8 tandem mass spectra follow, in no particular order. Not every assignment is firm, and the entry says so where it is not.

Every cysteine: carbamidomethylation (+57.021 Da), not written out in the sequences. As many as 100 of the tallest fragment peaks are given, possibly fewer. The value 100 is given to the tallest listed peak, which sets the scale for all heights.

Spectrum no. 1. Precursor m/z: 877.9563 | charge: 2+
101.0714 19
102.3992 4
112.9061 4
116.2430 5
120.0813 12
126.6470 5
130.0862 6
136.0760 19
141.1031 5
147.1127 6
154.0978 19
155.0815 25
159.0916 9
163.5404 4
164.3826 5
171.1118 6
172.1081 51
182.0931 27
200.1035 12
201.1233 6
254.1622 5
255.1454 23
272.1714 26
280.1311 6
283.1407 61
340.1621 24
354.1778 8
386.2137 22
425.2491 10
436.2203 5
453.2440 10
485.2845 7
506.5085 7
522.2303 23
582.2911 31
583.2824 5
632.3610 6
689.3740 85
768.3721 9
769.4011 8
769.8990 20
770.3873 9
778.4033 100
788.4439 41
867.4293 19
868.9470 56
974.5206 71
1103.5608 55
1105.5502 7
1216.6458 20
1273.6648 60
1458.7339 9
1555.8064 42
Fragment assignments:
  1273.66 y11
  1458.73 y13
  1555.81 y14
  778.40 y14++
  200.10 b2
  354.18 b4
  769.40 y14-H2O++
  769.90 y14-NH3++
  182.09 b2-H2O
  280.13 b3-NH3
  101.07 a1
  172.11 a2
  868.95 parent-H2O++
  159.09 immonium W
Interpretation: QAPGKGLEWVANIKQ[+0.9840]D
Confidence: favoured, 80%
Could also be: QAPGKGLEWVAN[+0.9840]IKQD (outside chance, 10%); none of these (outside chance, 10%)
Neutral mass: 1753.898 Da

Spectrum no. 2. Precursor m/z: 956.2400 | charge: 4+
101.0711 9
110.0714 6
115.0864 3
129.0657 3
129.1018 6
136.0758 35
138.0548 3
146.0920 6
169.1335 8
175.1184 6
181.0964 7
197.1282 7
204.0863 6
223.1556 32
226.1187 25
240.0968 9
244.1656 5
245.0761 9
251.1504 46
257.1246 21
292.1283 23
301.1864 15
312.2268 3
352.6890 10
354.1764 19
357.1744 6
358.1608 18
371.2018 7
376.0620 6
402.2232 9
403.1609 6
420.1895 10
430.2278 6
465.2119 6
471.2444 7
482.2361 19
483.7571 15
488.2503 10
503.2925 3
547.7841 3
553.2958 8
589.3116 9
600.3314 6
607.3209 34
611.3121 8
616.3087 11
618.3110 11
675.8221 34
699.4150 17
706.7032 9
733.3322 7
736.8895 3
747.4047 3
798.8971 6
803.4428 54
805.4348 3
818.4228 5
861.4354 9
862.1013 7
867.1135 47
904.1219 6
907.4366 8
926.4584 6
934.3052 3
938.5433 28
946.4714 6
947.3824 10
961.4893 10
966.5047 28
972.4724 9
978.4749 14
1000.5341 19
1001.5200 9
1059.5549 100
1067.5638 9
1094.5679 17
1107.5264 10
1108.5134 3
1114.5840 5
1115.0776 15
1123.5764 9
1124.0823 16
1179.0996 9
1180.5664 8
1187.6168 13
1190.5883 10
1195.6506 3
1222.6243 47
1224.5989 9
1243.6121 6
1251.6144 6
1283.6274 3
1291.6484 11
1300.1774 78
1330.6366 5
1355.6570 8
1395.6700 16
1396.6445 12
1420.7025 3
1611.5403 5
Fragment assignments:
  175.12 y1
  503.29 y4
  699.42 y6
  938.54 y9
  736.89 y14++
  818.42 y15++
  961.49 y18++
  1059.55 y20++
  706.70 y20+++
  1123.58 y21++
  1187.62 y22++
  1300.18 y24++
  867.11 y24+++
  251.15 b2
  607.32 b6
  352.69 b7++
  803.44 b8
  402.22 b8++
  966.50 b9
  483.76 b9++
  1094.57 b10
  547.78 b10++
  1222.62 b11
  1114.58 y21-H2O++
  1115.08 y21-NH3++
  1179.10 y22-NH3++
  1291.65 y24-NH3++
  589.31 b6-H2O
  223.16 a2
  169.13 int PV-CO
  197.13 int PV
  226.12 int QP
  257.12 int QQ
  292.13 int YQ
  354.18 int QQP
  357.17 int PTSA
  420.19 int YQQ
  482.24 int QQPQ
  488.25 int PVYQ
  553.30 int PTSAPV
  616.31 int PVYQQ
  101.07 immonium Q
  110.07 immonium H
  136.08 immonium Y
  1124.08 y21++ 13C
Interpretation: HIPTSAPVYQQPQQQPVAQSYGGYKEPAAPVSIQR with an M+1 precursor
Confidence: probable, 85%
Could also be: none of these (outside chance, 15%)
Neutral mass: 3820.931 Da (M+1 peak)

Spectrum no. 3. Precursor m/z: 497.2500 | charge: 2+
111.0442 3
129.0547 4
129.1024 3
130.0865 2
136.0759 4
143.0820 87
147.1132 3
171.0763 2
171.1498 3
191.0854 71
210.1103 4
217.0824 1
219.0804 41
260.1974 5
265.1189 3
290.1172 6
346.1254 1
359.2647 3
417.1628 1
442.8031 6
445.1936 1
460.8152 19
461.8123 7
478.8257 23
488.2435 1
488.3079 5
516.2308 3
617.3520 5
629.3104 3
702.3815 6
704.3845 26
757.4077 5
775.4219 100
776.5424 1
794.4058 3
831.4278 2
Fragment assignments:
  147.11 y1
  260.20 y2
  359.26 y3
  488.31 y4
  617.35 y5
  704.38 y6
  775.42 y7
  219.08 b2
  290.12 b3
  129.10 y1-H2O
  130.09 y1-NH3
  757.41 y7-H2O
  191.09 a2
  488.24 parent-H2O++
  217.08 int SE
  346.13 int SEE
  417.16 int ASEE
  445.19 int SEEV
Interpretation: SMASEEVLK
Confidence: secure, 99%
Could also be: n/a
Neutral mass: 992.485 Da

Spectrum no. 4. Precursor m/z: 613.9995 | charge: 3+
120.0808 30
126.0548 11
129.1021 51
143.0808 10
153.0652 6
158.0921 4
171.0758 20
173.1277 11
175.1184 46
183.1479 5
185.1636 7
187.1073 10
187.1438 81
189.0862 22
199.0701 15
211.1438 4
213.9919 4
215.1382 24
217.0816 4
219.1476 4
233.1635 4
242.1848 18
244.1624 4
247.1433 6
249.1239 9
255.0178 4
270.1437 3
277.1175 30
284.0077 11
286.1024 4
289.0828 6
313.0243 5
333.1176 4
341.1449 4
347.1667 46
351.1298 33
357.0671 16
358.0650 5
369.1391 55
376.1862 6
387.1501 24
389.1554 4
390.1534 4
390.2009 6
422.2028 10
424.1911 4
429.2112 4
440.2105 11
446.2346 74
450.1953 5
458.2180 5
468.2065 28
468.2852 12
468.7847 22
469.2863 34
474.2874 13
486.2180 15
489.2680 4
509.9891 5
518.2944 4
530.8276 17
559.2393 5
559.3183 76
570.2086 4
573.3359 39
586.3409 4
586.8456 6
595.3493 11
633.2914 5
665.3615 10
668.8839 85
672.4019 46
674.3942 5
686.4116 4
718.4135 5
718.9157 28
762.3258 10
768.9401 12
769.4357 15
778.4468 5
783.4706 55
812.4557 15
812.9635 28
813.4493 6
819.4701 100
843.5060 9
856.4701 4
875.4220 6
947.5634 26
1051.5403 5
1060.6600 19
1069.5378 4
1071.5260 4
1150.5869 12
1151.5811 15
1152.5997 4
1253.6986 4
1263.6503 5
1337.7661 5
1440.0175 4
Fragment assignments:
  175.12 y1
  347.17 y3
  446.23 y4
  559.32 y5
  672.40 y6
  819.47 y7
  947.56 y8
  474.29 y8++
  530.83 y9++
  718.41 y12++
  171.08 b1
  158.09 y1-NH3
  429.21 y4-NH3
  875.42 b7-H2O
  1150.59 b9-H2O
  1151.58 b9-NH3
  143.08 a1
  376.19 int DFL
  489.27 int DFLL
  120.08 immonium F
Interpretation: [+42.0106]-QAYDFLLKFLLVGDR
Confidence: probable, 90%
Could also be: n/a
Neutral mass: 1838.977 Da

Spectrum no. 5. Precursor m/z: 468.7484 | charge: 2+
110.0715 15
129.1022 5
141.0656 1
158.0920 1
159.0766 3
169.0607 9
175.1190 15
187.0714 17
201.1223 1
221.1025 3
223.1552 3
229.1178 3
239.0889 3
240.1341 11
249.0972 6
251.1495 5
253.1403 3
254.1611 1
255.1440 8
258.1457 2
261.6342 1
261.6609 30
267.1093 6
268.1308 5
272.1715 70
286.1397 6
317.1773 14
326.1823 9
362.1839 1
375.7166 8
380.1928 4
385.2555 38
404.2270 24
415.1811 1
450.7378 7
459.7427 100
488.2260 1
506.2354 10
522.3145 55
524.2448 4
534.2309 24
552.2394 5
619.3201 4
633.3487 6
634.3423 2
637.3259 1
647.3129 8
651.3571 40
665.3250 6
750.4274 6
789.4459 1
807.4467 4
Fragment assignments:
  175.12 y1
  272.17 y2
  385.26 y3
  522.31 y4
  261.66 y4++
  651.36 y5
  326.18 y5++
  750.43 y6
  375.72 y6++
  807.45 y7
  404.23 y7++
  187.07 b2
  286.14 b3
  415.18 b4
  552.24 b5
  665.33 b6
  158.09 y1-NH3
  254.16 y2-H2O
  255.14 y2-NH3
  633.35 y5-H2O
  317.18 y5-H2O++
  169.06 b2-H2O
  268.13 b3-H2O
  534.23 b5-H2O
  647.31 b6-H2O
  159.08 a2
  258.15 a3
  524.24 a5
  637.33 a6
  459.74 parent-H2O++
  201.12 int VE-CO
  223.16 int HL-CO
  229.12 int VE
  249.10 int EH-H2O
  251.15 int HL
  267.11 int EH
  362.18 int EHL-H2O
  380.19 int EHL
  110.07 immonium H
Interpretation: EGVEHLPR
Confidence: secure, 99%
Could also be: n/a
Neutral mass: 935.482 Da

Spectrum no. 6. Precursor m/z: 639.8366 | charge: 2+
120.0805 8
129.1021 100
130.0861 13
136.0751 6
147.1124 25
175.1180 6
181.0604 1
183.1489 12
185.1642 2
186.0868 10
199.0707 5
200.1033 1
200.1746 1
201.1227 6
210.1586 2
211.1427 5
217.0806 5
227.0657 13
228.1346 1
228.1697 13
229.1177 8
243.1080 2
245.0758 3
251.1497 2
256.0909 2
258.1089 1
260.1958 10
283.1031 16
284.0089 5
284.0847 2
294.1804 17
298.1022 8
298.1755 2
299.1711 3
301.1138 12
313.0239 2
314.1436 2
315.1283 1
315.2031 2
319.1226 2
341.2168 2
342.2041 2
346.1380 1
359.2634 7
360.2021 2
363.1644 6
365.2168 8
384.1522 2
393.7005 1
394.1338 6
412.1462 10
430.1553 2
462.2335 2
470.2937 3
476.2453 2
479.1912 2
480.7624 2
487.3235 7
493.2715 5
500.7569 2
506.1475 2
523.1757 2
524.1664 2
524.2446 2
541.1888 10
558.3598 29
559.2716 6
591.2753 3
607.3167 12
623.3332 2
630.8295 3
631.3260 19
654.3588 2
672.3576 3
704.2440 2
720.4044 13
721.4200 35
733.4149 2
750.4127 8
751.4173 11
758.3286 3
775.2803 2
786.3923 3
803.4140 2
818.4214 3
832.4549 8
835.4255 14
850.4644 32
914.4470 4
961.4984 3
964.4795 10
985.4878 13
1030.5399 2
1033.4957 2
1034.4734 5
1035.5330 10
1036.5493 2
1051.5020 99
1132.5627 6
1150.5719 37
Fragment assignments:
  147.11 y1
  294.18 y2
  365.22 y3
  493.27 y4
  607.32 y5
  720.40 y6
  835.43 y7
  964.48 y8
  1051.50 y9
  1150.57 y10
  228.17 b2
  315.20 b3
  559.27 b5
  672.36 b6
  786.39 b7
  393.70 b7++
  914.45 b8
  985.49 b9
  1132.56 b10
  129.10 y1-H2O
  130.09 y1-NH3
  476.25 y4-NH3
  1033.50 y9-H2O
  1034.47 y9-NH3
  210.16 b2-H2O
  211.14 b2-NH3
  298.18 b3-NH3
  200.17 a2
  630.83 parent-H2O++
  631.33 parent-NH3++
  199.07 int SE-H2O
  200.10 int QA
  201.12 int DL-CO
  217.08 int SE
  227.07 int ED-H2O
  228.13 int LN
  229.12 int DL
  243.11 int NQ
  245.08 int ED
  314.14 int NQA
  120.08 immonium F
Interpretation: KVSEDLNQAFK
Confidence: secure, 99%
Could also be: n/a
Neutral mass: 1277.659 Da

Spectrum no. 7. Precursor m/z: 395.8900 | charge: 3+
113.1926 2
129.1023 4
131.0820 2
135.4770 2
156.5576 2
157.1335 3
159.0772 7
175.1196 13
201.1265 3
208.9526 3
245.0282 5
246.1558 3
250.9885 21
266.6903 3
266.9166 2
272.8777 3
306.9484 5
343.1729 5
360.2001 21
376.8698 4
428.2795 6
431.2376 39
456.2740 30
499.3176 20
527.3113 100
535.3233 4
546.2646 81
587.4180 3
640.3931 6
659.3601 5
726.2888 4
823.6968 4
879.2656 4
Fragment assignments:
  175.12 y1
  246.16 y2
  360.20 y3
  431.24 y4
  546.26 y5
  456.27 b3
  527.31 b4
  640.39 b5
  343.17 y3-NH3
  428.28 a3
  499.32 a4
Interpretation: RWLAIDANAR
Confidence: secure, 99%
Could also be: n/a
Neutral mass: 1184.648 Da

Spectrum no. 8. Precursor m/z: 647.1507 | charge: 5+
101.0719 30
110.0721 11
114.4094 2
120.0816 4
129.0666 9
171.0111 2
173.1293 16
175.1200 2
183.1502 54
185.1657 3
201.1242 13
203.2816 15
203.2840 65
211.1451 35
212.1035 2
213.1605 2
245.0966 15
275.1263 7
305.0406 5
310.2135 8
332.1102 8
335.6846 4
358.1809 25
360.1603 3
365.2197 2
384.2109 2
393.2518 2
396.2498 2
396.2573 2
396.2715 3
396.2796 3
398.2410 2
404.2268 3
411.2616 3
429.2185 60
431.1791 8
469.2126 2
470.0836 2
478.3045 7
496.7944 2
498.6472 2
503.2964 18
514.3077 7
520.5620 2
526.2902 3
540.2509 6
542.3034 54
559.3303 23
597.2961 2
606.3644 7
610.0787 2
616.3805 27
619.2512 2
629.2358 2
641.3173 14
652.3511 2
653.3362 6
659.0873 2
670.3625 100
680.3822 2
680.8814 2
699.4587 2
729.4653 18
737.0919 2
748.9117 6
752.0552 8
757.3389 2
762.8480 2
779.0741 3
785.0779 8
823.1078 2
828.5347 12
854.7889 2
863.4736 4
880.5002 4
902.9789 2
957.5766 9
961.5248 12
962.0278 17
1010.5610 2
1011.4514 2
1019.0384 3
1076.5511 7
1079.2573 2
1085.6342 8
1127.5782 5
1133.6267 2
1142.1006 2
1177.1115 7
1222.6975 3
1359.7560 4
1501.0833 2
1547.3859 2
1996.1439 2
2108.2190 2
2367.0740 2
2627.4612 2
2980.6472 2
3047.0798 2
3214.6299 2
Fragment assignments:
  175.12 y1
  404.23 y3
  503.30 y4
  616.38 y5
  729.47 y6
  828.53 y7
  957.58 y8
  1085.63 y9
  1222.70 y10
  1359.76 y11
  680.38 y11++
  748.91 y12++
  961.52 y16++
  1019.04 y17++
  1076.55 y18++
  854.79 y22+++
  245.10 b2
  358.18 b3
  429.22 b4
  542.30 b5
  670.36 b6
  880.50 b8
  365.22 b4-CH4SO
  478.30 b5-CH4SO
  606.36 b6-CH4SO
  652.35 b6-H2O
  653.34 b6-NH3
  863.47 b8-NH3
  514.31 a5
  173.13 int VT-CO
  183.15 int PL-CO
  185.17 int LV-CO
  201.12 int VT
  211.15 int PL
  213.16 int LV
  275.13 int HH
  310.21 int PLV
  332.11 int TDD
  411.26 int PLVT
  431.18 int VTDD
  526.29 int PLVTD
  641.32 int PLVTDD
  101.07 immonium Q
  110.07 immonium H
  680.88 y11++ 13C
  962.03 y16++ 13C
Interpretation: PM[+15.9949]IALQPLVTDDPTQVHHHQEVILVQTR
Confidence: secure, 99%
Could also be: n/a
Neutral mass: 3230.717 Da

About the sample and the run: Source species: Homo sapiens. Ions fragmented via HCD.